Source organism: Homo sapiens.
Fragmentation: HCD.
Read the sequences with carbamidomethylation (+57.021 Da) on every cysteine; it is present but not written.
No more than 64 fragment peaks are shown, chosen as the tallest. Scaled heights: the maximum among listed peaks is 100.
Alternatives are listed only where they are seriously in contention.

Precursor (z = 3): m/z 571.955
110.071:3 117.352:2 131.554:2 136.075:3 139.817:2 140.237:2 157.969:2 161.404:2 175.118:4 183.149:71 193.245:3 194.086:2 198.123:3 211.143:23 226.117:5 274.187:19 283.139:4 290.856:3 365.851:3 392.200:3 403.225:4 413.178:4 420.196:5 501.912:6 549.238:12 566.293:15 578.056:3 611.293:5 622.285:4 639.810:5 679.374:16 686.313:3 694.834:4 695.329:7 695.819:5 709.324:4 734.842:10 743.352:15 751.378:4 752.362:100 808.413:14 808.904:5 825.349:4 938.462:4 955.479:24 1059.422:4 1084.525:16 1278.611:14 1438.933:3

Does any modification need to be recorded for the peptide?
No, there is none to report.

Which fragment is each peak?
- H immonium, 110.071
- Y immonium, 136.075
- y1, 175.118
- a2, 183.149
- PQ-CO internal, 198.123
- b2, 211.143
- PQ internal, 226.117
- y2, 274.187
- PQG internal, 283.139
- y3, 403.225
- PQGH internal, 420.196
- y12+++, 501.912
- PQGHE internal, 549.238
- y4, 566.293
- y9++, 611.293
- y10++, 639.810
- y5, 679.374
- y11-H2O++, 694.834
- y11-NH3++, 695.329
- y12-H2O++, 743.352
- y12++, 752.362
- y6, 808.413
- y13++, 808.904
- y7-NH3, 938.462
- y7, 955.479
- y8, 1084.525
- y10, 1278.611

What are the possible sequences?
PLPQGHEFELYEVR
Conf.: secure